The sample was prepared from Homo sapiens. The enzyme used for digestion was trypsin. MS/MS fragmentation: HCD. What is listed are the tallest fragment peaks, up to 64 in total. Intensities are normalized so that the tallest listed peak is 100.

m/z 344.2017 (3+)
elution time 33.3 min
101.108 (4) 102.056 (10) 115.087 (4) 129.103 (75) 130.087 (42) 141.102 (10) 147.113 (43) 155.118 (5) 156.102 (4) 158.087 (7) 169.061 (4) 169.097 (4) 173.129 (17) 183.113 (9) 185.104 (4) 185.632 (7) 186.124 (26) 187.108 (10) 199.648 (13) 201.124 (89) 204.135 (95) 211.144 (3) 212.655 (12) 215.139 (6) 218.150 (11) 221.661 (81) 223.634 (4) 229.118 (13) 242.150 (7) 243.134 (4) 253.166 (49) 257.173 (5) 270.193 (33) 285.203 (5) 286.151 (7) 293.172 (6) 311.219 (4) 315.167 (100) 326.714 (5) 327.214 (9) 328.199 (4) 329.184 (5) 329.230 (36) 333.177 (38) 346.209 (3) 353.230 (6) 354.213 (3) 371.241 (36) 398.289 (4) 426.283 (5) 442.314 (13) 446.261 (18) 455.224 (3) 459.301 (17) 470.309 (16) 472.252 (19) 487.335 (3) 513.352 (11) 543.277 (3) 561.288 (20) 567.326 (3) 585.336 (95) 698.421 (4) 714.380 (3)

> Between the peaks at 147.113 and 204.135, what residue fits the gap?
The interval measures 57.022 and matches glycine (G), residue mass 57.021.

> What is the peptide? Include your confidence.
IRTVDIEGK
Posterior probability: 0.99

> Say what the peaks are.
101.108 -> imm(K) | 102.056 -> imm(E) | 129.103 -> y1-H2O | 130.087 -> y1-NH3 | 147.113 -> y1 | 158.087 -> y3-H2O 2+ | 173.129 -> int(TV-CO) | 183.113 -> int(TV-H2O) | 186.124 -> b3 2+ | 187.108 -> y2-NH3 | 201.124 -> int(TV) | 204.135 -> y2 | 215.139 -> int(IE-CO) | 223.634 -> y4 2+ | 229.118 -> int(DI) | 243.134 -> int(IE) | 253.166 -> b2-NH3 | 270.193 -> b2 | 293.172 -> b5 2+ | 315.167 -> y3-H2O | 333.177 -> y3 | 353.230 -> b3-H2O | 354.213 -> b3-NH3 | 371.241 -> b3 | 442.314 -> a4 | 446.261 -> y4 | 470.309 -> b4 | 472.252 -> int(RTVD) | 543.277 -> y5-H2O | 561.288 -> y5 | 567.326 -> b5-H2O | 585.336 -> b5 | 698.421 -> b6

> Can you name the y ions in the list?
y1, y2, y3, y4 and y5.

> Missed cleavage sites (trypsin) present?
1 altogether: after R2.

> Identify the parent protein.
Ras-related protein Rab-13 (RAB13, P51153), residues 47 to 55.